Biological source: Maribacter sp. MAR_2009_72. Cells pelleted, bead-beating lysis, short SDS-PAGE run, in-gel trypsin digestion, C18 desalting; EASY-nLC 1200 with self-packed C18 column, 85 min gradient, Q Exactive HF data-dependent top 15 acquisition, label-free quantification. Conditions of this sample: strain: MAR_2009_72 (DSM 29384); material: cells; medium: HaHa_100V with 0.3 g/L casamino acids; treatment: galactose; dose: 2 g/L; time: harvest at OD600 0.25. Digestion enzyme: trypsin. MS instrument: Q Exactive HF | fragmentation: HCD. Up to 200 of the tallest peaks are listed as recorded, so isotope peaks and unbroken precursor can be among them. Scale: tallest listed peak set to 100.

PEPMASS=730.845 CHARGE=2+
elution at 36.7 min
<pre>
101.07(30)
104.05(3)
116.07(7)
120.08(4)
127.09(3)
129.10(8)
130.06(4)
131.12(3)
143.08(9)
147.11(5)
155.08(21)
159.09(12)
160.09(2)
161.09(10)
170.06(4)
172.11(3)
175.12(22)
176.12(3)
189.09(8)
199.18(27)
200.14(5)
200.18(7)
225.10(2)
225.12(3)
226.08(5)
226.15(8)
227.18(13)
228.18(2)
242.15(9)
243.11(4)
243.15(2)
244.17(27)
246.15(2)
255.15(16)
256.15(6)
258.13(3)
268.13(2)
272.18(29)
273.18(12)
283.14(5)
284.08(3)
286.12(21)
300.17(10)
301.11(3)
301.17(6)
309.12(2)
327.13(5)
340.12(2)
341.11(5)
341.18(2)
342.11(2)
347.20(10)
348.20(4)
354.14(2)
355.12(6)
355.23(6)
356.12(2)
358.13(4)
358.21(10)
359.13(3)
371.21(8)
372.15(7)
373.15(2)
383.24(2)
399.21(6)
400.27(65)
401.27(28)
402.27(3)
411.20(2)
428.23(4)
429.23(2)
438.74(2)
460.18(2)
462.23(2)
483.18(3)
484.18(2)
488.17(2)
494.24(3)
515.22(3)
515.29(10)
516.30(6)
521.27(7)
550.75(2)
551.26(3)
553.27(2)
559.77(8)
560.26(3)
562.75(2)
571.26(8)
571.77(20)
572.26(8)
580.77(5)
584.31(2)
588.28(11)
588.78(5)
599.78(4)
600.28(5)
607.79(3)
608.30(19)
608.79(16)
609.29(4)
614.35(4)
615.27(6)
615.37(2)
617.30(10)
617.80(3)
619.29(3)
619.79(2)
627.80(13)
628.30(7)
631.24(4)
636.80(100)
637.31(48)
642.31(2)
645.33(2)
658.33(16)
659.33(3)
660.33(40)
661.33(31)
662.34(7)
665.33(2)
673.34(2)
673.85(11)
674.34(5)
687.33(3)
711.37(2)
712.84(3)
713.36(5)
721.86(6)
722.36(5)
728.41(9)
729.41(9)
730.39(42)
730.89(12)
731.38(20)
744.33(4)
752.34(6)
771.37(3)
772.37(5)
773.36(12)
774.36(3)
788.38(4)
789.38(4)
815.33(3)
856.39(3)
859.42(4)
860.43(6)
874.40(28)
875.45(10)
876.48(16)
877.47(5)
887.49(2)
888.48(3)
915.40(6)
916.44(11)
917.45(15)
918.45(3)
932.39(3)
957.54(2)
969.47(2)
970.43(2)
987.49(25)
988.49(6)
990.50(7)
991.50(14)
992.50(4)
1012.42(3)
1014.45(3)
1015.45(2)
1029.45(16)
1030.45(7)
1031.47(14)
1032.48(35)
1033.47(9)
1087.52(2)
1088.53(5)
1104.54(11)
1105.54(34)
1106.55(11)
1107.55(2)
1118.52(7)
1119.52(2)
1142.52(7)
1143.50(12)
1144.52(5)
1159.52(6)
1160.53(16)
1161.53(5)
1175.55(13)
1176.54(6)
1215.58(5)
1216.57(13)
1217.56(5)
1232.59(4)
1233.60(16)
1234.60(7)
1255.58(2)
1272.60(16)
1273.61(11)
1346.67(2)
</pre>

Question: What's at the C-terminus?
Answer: Lysine (K)

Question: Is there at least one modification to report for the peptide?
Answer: Nope.

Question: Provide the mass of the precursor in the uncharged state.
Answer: 1459.675 Da, which is the difference m/z − 1.00728 multiplied by 2.

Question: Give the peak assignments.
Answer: 147.11 y1 +K, 244.17 y2 +P, 358.21 y3 +N, 521.27 y4 +Y, 658.33 y5 +H, 773.36 y6 +D, 874.40 y7 +T, 987.49 y8 +L, 494.24 y8(2+), 1118.52 y9 +M, 559.77 y9(2+), 1175.55 y10 +G, 588.28 y10(2+), 1272.60 y11 +P, 636.80 y11(2+), 687.33 y12(2+) +T, 189.09 b2 +ST, 129.10 y1-H2O, 226.15 y2-H2O, 341.18 y3-NH3, 856.39 y7-H2O, 969.47 y8-H2O, 550.75 y9-H2O(2+), 1255.58 y11-NH3, 627.80 y11-H2O(2+), 268.13 b3-H2O, 161.09 a2, 286.12 int. PGM, 354.14 int. TDH, 399.21 int. PGML, 104.05 immonium M, 588.78 y10(2+) iso1, 628.30 y11-H2O(2+) iso1, 637.31 y11(2+) iso1, 659.33 y5 iso1, 774.36 y6 iso1, 988.49 y8 iso1, 1119.52 y9 iso1, 1176.54 y10 iso1

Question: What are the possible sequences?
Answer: STPGMLTDHYNPK
Chance of being right: 99%

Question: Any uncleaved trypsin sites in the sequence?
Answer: None present.